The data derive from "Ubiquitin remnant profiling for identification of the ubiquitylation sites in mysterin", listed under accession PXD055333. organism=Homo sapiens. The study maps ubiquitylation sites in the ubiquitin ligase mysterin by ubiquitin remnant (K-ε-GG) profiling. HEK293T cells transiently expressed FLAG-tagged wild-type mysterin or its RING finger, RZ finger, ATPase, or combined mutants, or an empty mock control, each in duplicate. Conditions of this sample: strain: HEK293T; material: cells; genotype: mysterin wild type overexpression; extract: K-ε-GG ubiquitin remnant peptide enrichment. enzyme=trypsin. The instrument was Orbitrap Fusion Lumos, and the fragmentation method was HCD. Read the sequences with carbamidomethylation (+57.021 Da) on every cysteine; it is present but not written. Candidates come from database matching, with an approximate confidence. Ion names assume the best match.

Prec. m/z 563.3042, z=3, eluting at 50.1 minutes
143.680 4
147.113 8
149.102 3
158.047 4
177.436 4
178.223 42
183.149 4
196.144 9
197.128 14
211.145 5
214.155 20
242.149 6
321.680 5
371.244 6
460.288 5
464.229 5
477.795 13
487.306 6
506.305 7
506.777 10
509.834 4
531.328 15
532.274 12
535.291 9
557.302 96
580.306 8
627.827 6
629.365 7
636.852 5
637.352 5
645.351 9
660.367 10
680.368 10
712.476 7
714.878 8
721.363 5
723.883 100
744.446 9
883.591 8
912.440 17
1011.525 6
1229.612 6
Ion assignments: y1 147.113 | y3 460.288 | y4 531.328 | y5 660.367 | y9 2+ 580.306 | y10 2+ 636.852 | y11 2+ 680.368 | y12 2+ 723.883 | b2 242.149 | y5-H2O 2+ 321.680 | y12-H2O 2+ 714.878 | b8-NH3 912.440 | b9-NH3 1011.525 | a2 214.155 | prec-H2O 3+ 557.302 | y10 2+ isotope 637.352
Leading candidate: QISSLRDEVEAK[+114.0429]AK (90%); or QISSLRDEVEAKAK[+114.0429] (10%)
The peaks do not settle the modification site.
Mods: a diglycine remnant of ubiquitin on K12
Explained intensity: 60%
Cleavages seen: 8 of 13
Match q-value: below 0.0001
Protein: Kinesin-1 heavy chain (KIF5B, P33176)
Residues: 715-728
Taxon: Homo sapiens
Precursor neutral mass: 1686.891 Da
Order not fixed by the main ion series: Q1-I2, R6-V9, K12-A13